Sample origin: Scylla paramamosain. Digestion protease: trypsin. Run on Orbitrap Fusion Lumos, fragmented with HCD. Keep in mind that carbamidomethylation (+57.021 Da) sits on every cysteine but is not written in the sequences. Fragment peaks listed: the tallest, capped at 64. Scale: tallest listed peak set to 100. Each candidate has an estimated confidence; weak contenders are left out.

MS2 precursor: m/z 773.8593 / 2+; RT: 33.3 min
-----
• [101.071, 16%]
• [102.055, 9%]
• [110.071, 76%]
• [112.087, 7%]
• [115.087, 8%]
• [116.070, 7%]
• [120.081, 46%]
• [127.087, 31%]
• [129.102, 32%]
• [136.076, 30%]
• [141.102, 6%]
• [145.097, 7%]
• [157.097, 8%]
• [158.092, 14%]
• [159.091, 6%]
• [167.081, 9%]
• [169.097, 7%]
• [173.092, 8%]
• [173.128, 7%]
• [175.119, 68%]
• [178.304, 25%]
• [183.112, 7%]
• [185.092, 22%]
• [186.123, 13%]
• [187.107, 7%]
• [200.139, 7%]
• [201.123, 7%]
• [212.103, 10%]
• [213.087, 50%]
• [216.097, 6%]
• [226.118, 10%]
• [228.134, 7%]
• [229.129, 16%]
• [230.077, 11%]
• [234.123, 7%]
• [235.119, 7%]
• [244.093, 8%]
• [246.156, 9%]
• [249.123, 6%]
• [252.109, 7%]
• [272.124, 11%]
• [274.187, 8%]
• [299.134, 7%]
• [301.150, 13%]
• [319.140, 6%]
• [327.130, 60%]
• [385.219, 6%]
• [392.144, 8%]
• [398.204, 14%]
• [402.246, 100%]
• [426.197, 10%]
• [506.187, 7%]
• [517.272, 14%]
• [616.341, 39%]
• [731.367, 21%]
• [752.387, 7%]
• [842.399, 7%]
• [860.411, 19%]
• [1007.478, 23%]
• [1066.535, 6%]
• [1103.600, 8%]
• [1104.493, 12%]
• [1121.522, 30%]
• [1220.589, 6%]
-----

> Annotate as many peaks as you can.
* 175.119 = y1 +R
* 246.156 = y2 +A
* 402.246 = y4 +GV
* 517.272 = y5 +D
* 616.341 = y6 +V
* 731.367 = y7 +D
* 860.411 = y8 +E
* 1007.478 = y9 +F
* 1121.522 = y10 +N
* 1220.589 = y11 +V
* 213.087 = b2 +PD
* 327.130 = b3 +N
* 426.197 = b4 +V
* 158.092 = y1-NH3
* 229.129 = y2-NH3
* 385.219 = y4-NH3
* 842.399 = y8-H2O
* 1104.493 = y10-NH3
* 185.092 = a2
* 299.134 = a3
* 398.204 = a4
* 129.102 = int. GV-CO
* 157.097 = int. GV
* 228.134 = int. GVA
* 230.077 = int. DN
* 272.124 = int. VDG
* 392.144 = int. FED
* 506.187 = int. NFED
* 102.055 = immonium E
* 112.087 = immonium R-NH3
* 120.081 = immonium F

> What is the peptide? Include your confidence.
PDNVNFEDVDGVAR
Reliability: 99%
Runners-up: none close

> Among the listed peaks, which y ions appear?
y1, y2, y4, y5, y6, y7, y8, y9, y10 and y11.

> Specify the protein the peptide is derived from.
Tyrosinase copper-binding domain-containing protein (O3P69_015398, A0AAW0T4D3), residues 295 to 308; it is shared, with other genes numbering 2.

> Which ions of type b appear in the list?
b2, b3 and b4.